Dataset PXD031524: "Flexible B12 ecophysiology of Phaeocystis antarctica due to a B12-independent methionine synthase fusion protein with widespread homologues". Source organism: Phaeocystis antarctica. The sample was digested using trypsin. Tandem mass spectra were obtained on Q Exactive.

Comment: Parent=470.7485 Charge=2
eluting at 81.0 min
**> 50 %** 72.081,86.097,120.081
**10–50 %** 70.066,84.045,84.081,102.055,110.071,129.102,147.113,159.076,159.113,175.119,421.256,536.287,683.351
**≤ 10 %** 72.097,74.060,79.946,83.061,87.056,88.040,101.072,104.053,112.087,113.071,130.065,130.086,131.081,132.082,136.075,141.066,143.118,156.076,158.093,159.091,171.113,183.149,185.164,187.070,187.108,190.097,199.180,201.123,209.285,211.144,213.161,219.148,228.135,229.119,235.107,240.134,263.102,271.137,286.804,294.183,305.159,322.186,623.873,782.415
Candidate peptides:
1. ASVFDVFR [0.99]
Modified residues: none
Chemical formula: C44H65N11O12
Mass error: +1.1 ppm
Matched intensity: 49%
Cleavages seen: 6 of 7
Protein match: Formate/nitrite transporter (PANT1444_LOCUS4879, A0A7S0E922)
Protein positions: 67-74
Organism: Phaeocystis antarctica
Order not fixed by the main ion series: A1-S2
Peak labels:
175.12,y1
322.19,y2
421.26,y3
536.29,y4
683.35,y5
782.42,y6
159.08,b2
158.09,y1-17
305.16,y2-17
141.07,b2-18
240.13,b3-18
131.08,a2
159.11,int. SV-28
187.11,int. SV
235.11,int. FD-28
263.10,int. FD
72.08,imm. V
88.04,imm. D
112.09,imm. R-17
120.08,imm. F